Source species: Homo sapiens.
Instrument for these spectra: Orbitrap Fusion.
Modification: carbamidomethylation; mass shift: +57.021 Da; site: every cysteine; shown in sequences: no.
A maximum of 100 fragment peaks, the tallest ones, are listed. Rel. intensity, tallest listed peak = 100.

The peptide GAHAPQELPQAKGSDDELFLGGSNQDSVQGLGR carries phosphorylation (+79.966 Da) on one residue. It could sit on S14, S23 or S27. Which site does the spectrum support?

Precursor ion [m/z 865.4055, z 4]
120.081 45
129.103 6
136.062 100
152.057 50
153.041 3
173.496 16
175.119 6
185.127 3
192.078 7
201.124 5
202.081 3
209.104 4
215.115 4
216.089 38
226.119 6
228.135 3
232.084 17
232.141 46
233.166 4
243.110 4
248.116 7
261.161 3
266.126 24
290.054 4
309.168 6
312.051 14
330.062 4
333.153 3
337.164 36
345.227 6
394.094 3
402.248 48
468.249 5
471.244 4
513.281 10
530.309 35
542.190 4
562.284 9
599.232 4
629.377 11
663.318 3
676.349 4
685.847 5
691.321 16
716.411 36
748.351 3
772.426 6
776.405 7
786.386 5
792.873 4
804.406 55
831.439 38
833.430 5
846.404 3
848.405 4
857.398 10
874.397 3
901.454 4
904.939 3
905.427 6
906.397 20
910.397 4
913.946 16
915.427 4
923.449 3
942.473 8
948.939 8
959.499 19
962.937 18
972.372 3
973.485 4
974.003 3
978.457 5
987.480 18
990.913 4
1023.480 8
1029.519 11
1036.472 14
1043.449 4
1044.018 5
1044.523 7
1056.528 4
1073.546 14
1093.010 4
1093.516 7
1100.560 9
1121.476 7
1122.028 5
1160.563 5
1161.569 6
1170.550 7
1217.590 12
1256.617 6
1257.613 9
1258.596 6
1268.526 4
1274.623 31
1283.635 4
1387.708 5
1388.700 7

The site is S14: GAHAPQELPQAKGS[Phospho]DDELFLGGSNQDSVQGLGR. A fit to b17^2+ at 906.397, b18^2+ at 962.937 and y13 at 1274.623 is obtained with S14 and not with S23. On the basis of y7 at 716.411, y8 at 831.439 and b17^2+ at 906.397, the site that fits is S14, not S27.

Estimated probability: 99%
Interpreted peaks: y1 at 175.119, y2 at 232.141, y3 at 345.227, y4 at 402.248, y5 at 530.309, y6 at 629.377, y7 at 716.411, y8 at 831.439, y9 at 959.499, y10 at 1073.546, y11 at 1160.563, y12 at 1217.590, y13 at 1274.623, y14 at 1387.708, y26^3+ at 923.449, b3 at 266.126, b4 at 337.164, b6 at 562.284, b7 at 691.321, b8 at 804.406, b9 at 901.454, b10 at 1029.519, b11 at 1100.560, b17^2+ at 906.397, b18^2+ at 962.937, b19^2+ at 1036.472, b20^2+ at 1093.010, y2-NH3 at 215.115, y5-NH3 at 513.281, y9-NH3 at 942.473, y9-H2O^2+ at 471.244, y10-NH3 at 1056.528, y13-H2O at 1256.617, y13-NH3 at 1257.613, y14-NH3^2+ at 685.847, b3-H2O at 248.116, b8-H2O at 786.386, b16-H3PO4^2+ at 792.873, b17-H3PO4^2+ at 857.398, b18-H3PO4^2+ at 913.946, b19-H3PO4^2+ at 987.480, b20-H3PO4^2+ at 1044.018, a4 at 309.168, a7 at 663.318, a8 at 776.405, internal SN at 202.081, internal AH at 209.104, internal PQ at 226.119, internal VQ at 228.135, internal LF-CO at 233.166, internal NQ at 243.110, internal LF at 261.161, internal PQEL at 468.249, immonium F at 120.081, b20-H3PO4^2+ 13C at 1044.523, b20^2+ 13C at 1093.516, y11 13C at 1161.569, y13-NH3 13C at 1258.596, y14 13C at 1388.700